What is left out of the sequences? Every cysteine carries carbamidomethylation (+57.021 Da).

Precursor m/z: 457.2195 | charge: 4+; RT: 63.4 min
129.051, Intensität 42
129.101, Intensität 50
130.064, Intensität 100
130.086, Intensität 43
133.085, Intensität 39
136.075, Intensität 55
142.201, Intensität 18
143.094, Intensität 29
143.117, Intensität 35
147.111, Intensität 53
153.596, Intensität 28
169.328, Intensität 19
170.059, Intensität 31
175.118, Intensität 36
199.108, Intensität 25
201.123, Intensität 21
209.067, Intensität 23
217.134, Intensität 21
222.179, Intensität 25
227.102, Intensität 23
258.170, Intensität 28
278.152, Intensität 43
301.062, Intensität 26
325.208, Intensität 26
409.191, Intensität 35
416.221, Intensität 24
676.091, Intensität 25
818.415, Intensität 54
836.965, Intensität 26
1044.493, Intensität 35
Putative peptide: LREQGYAPEMIEMMK
How sure: 90%
Molecular formula: C78H128N20O24S3
Theoretical neutral mass: 1824.8572 Da
Precursor error: -4.6 ppm
Explained intensity: 35%
Bond coverage: 5 of 14
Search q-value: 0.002
Precursor neutral mass: 1824.849 Da
Residues the ladder does not order: L1-A7, P8-E9, M10-E12
Ion assignments:
- y1, 147.111
- y2, 278.152
- y3, 409.191
- b7, 818.415
- b9, 1044.493
- y1-H2O, 129.101
- y1-NH3, 130.086
- imm Y, 136.075

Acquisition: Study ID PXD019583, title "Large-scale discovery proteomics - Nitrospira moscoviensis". The biological source of the sample is Nitrospira moscoviensis. Sample details: run type: fraction series; strain: M-1; genome: NZ_CP011801.1; material: cells; medium: NOB mineral salts medium with nitrite; setting: membrane bioreactor, steady state; extract: soluble protein fraction, high pH reversed-phase fractionated; fraction: high pH fraction 4. Enzyme used for proteolysis: trypsin. Instrument | Q Exactive.